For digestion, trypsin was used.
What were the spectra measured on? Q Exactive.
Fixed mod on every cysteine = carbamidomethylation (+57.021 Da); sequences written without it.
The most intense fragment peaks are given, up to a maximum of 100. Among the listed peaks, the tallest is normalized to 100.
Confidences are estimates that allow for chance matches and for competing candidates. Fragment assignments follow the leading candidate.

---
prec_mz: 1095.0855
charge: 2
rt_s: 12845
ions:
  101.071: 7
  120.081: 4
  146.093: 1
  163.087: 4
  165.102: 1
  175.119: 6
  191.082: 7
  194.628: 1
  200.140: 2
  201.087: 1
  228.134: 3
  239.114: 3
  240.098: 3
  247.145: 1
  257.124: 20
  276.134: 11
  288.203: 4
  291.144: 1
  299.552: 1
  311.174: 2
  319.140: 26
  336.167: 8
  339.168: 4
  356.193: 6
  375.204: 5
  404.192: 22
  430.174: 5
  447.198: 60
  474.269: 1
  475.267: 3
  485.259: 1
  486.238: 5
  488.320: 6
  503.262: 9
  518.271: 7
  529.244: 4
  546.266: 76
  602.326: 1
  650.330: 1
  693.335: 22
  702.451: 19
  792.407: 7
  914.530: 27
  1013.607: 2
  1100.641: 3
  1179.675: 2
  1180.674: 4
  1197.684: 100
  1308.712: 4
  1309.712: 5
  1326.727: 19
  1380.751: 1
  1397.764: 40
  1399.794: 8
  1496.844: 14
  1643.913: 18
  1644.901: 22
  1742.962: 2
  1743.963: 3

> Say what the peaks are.
101.071 = immonium Q, 120.081 = immonium F, 163.087 = a1, 175.119 = y1, 191.082 = b1, 200.140 = int(QV-CO), 201.087 = int(AE), 228.134 = int(QV), 247.145 = int(VF), 257.124 = int(QQ), 288.203 = y2, 291.144 = a2, 319.140 = b2, 356.193 = int(QQV), 375.204 = int(QVF), 430.174 = b3-NH3, 447.198 = b3, 474.269 = int(QVFV), 488.320 = y4, 503.262 = int(QQVF), 518.271 = a4, 529.244 = b4-NH3, 546.266 = b4, 693.335 = b5, 702.451 = y6, 792.407 = b6, 914.530 = y8, 1013.607 = y9, 1100.641 = y10, 1179.675 = y11-H2O, 1197.684 = y11, 1308.712 = y12-H2O, 1309.712 = y12-NH3, 1326.727 = y12, 1397.764 = y13, 1496.844 = y14, 1643.913 = y15, 1742.962 = y16, 1743.963 = y16 isotope

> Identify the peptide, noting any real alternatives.
1. (carb)-FQQVFVAEPSVPDTISILR | 90%

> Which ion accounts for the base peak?
Peak m/z 1197.684 -> y11: the last 11 residues (PSVPDTISILR), charge 1+.

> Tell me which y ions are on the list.
y1, y2, y4, y6, y8, y9, y10, y11, y12, y13, y14, y15 and y16.

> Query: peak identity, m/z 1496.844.
m/z 1496.844 corresponds to y14, i.e. the last 14 residues (VAEPSVPDTISILR), charge 1+.

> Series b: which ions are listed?
b1, b2, b3, b4, b5 and b6.